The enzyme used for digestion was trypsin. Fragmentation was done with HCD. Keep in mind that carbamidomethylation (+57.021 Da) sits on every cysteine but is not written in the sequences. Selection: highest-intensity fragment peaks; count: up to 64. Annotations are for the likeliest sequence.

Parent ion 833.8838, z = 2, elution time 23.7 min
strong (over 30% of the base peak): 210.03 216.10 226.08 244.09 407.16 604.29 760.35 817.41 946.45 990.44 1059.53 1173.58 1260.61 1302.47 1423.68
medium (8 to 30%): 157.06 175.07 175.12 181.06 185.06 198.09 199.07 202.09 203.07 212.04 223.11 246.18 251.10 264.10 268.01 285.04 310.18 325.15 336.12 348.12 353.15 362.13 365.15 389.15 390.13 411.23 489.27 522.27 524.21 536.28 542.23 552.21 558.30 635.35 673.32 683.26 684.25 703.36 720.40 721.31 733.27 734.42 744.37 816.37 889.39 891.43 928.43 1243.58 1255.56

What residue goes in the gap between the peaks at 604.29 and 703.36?
The interval measures 99.07 and matches valine (V), residue mass 99.07.

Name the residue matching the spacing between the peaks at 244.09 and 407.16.
Measured gap 163.07 versus residue mass 163.06: a match to tyrosine (Y).

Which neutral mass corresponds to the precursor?
Evaluating 2 × (m/z − 1.00728) gives 1665.753 Da.

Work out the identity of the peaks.
y2+ +VK (246.18), y4+ +NE (489.27), y5+ +D (604.29), y6+ +V (703.36), y7+ +N (817.41), y8+ +E (946.45), y9+ +L (1059.53), y10+ +N (1173.58), y11+ +S (1260.61), y12+ +Y (1423.68), b2+ +NE (244.09), b3+ +Y (407.16), b6+ +SNL (721.31), y8-H2O+ (928.43), y11-NH3+ (1243.58), b2-H2O+ (226.08), b3-H2O+ (389.15), a2+ (216.10), internal YS-CO (223.11), internal YS (251.10), internal YSN (365.15)

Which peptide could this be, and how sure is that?
NEYSNLENVDNEVK (99%)

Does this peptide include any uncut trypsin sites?
No site was missed.